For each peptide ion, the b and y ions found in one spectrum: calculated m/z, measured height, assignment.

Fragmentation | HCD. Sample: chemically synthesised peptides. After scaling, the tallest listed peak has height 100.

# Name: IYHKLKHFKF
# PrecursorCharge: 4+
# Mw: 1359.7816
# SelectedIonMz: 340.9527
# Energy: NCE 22
         m/z            I   Annotation
======================================
    166.0863           10           y1
    289.6579            5         y4^2
    356.5432            1         b8^3
    362.2187           12         y8^3
    410.2474            2         y6^2
    416.5731          100         y9^3
    441.2496            2           y3
    460.7769            1         b7^2
    474.2949            6         y7^2
    542.3085            3           b4
    542.8243            7         y8^2
    578.3085            2           y4

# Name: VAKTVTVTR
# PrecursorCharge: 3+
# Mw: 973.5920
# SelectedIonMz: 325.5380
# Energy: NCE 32
         m/z            I   Annotation
======================================
    171.1128            8           b2
    175.1190           52           y1
    188.1212            1         y3^2
    276.1666           63           y2
    299.2078            3           b3
    375.2350           52           y3
    400.2554           11           b4
    402.7505            3         y7^2
    476.2827           62           y4
    499.3239            3           b5
    575.3511           41           y5
    676.3988          100           y6

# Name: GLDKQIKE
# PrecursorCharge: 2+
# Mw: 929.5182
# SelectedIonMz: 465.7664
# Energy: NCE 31
         m/z            I   Annotation
======================================
    148.0604           64           y1
    171.1128           55           b2
    276.1554           78           y2
    286.1397           19           b3
    323.2001            7         y5^2
    380.7136           32         y6^2
    389.2395           19           y3
    414.2347           33           b4
    437.2556           16         y7^2
    517.2980           19           y4
    542.2933           80           b5
    645.3930           34           y5
    655.3774           99           b6
    760.4199          100           y6